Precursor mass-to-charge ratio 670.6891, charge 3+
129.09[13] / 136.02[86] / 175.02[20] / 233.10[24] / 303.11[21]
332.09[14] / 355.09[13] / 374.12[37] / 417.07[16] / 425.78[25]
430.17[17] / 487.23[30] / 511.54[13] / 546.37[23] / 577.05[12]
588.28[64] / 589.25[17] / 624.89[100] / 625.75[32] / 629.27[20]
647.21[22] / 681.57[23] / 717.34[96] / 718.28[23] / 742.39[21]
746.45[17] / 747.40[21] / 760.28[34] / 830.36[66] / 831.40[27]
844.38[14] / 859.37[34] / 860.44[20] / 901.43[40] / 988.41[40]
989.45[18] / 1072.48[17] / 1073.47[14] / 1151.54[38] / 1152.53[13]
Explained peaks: 175.02 y1 +R; 303.11 y2 +Q; 374.12 y3 +A; 487.23 y4 +L; 588.28 y5 +T; 717.34 y6 +E; 830.36 y7 +L; 901.43 y8 +A; 988.41 y9 +S; 1151.54 y10 +Y; 647.21 b6; 760.28 b7 +I; 859.37 b8 +V; 430.17 b8^2; 511.54 b9^2 +Y; 629.27 b6-18; 742.39 b7-18; 546.37 b10-18^2; 332.09 a3; 136.02 immonium Y; 589.25 y5+i; 718.28 y6+i; 860.44 b8+i; 989.45 y9+i; 1152.53 y10+i
Suggested sequence: K[+43.0058]STAESIVYSALETLAQR
Confidence in the match: 45%
Other possibilities: [+43.0058]-KSTAESIVYSALETLAQR - 15%

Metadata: The proteins had been digested by trypsin. The mass spectrometer used was Orbitrap Fusion, with HCD as the fragmentation method. Expect fragment mass errors of up to 0.5 m/z.